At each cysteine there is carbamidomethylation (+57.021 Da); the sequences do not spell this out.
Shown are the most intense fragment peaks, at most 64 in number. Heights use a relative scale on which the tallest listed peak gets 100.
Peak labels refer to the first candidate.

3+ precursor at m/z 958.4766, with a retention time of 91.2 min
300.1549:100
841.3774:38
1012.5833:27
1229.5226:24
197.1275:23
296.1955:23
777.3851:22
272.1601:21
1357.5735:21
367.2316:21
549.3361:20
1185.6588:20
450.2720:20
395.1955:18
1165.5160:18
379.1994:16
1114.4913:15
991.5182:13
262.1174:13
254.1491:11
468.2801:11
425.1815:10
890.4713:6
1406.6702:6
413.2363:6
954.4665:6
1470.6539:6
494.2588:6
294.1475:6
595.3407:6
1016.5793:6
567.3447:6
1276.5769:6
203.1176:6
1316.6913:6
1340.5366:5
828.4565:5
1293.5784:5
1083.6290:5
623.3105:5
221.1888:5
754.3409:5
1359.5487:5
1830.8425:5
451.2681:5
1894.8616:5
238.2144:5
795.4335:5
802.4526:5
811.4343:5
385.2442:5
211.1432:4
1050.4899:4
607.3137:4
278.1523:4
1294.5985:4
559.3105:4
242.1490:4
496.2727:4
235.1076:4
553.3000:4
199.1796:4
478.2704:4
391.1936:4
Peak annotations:
294.15: y2+
395.20: y3+
494.26: y4+
623.31: y5+
754.34: y6+
841.38: y7+
954.47: y8+
1114.49: y9+
1229.52: y10+
1357.57: y11+
1470.65: y12+
1894.86: y15+
300.15: b3+
413.24: b4+
559.31: y5-CH4SO+
1050.49: y9-CH4SO+
1165.52: y10-CH4SO+
1293.58: y11-CH4SO+
1340.54: y11-NH3+
1406.67: y12-CH4SO+
1830.84: y15-CH4SO+
272.16: a3+
385.24: a4+
197.13: internal PV
211.14: internal LP
242.15: internal LQ
262.12: internal FN
296.20: internal PVV
367.23: internal PVVA
391.19: internal NYL
425.18: internal FNY
468.28: internal PVVAT
567.34: internal PVVATV
Ranking: {"GEILPVVATVFNYLQDCISMEVTM(ox)K": "80%", "GEILPVVATVFNYLQDCISM(ox)EVTMK": "20%"}
Localization is not certain.
Precursor neutral mass: 2872.408 Da

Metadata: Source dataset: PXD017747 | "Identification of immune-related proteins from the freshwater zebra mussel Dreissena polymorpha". The analysed material came from Dreissena polymorpha. Enzyme: trypsin. MS used: Q Exactive HF.